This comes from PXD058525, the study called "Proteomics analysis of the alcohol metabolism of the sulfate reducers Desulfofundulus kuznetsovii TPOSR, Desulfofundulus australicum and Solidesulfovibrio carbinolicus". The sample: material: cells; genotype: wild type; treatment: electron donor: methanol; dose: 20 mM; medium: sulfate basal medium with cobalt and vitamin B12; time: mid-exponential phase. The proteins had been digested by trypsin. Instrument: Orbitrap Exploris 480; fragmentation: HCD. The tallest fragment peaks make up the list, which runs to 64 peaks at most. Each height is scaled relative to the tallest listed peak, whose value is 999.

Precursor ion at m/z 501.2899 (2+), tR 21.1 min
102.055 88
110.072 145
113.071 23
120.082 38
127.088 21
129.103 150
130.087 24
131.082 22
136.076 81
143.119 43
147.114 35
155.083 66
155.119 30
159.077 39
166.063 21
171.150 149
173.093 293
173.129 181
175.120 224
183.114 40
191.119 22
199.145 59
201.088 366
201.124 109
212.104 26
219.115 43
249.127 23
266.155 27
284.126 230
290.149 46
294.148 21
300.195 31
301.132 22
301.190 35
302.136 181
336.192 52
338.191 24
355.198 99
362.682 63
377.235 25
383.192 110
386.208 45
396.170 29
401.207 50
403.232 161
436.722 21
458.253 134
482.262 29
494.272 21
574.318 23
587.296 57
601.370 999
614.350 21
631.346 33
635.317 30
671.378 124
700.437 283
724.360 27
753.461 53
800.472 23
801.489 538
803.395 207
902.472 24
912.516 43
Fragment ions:
y1: 175.120
y2: 290.149
y3: 403.232
y5: 601.370
y5(2+): 301.190
y6: 700.437
y7: 801.489
b2: 201.088
b3: 302.136
b4: 401.207
y3-17: 386.208
y8-18: 912.516
b3-18: 284.126
b4-18: 383.192
b5-18: 482.262
a2: 173.093
int VV-28: 171.150
int TV-28: 173.129
int TV-18: 183.114
int VV: 199.145
int TV: 201.124
int TVV: 300.195
E immonium: 102.055
Putative peptide: AETVVVLDR
Confidence: 99%
Mods: none
Molecular formula: C43H76N12O15
Monoisotopic mass: 1000.5553 Da
Mass error: +9.9 ppm
Explained intensity: 68%
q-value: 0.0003
Observed mass: 1000.565 Da
Stretches of unproven order: A1-E2